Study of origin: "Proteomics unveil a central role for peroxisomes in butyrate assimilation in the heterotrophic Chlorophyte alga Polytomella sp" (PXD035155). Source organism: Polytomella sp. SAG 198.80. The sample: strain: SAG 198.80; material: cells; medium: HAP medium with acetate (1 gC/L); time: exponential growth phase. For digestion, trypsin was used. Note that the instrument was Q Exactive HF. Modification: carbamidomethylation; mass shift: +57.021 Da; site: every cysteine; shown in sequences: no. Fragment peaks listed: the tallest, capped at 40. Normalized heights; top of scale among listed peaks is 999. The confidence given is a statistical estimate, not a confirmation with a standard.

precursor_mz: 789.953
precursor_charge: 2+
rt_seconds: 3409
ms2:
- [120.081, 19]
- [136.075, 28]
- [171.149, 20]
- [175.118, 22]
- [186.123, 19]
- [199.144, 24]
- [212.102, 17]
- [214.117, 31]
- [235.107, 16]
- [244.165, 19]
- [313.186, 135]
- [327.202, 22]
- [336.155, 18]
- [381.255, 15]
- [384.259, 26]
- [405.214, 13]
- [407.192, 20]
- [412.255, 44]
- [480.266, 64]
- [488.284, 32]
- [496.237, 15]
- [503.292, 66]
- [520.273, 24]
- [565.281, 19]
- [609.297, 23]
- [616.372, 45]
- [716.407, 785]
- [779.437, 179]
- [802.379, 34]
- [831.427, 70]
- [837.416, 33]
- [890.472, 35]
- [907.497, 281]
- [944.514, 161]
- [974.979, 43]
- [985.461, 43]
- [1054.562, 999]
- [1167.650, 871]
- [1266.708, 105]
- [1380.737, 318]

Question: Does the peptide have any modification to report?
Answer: Modifications to report: none.

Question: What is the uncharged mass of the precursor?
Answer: The expression (m/z − 1.00728) × 2 evaluates to 1577.891 Da.

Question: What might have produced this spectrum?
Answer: VVNVLFQYLGTAVR
How sure: secure

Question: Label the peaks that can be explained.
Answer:
| m/z | ion |
|---|---|
| 120.081 | immonium F |
| 136.075 | immonium Y |
| 171.149 | a2 |
| 175.118 | y1 |
| 186.123 | internal VN-CO |
| 199.144 | b2 |
| 214.117 | internal VN |
| 313.186 | b3 |
| 327.202 | internal NVL |
| 384.259 | a4 |
| 405.214 | internal QYL |
| 412.255 | b4 |
| 488.284 | internal VLFQ |
| 503.292 | y5 |
| 616.372 | y6 |
| 779.437 | y7 |
| 890.472 | y8-NH3 |
| 907.497 | y8 |
| 1054.562 | y9 |
| 1167.650 | y10 |
| 1266.708 | y11 |

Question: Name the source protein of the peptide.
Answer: Importin N-terminal domain-containing protein (PPAR00522_LOCUS12286, A0A7S0V0E3, Polytomella parva), residues 328 to 341.

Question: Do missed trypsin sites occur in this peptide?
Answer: Count: 0.

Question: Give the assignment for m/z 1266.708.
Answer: Ion: y11. m/z: 1266.708. Corresponds to the last 11 residues (VLFQYLGTAVR), charge 1+.

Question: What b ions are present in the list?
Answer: b2, b3 and b4.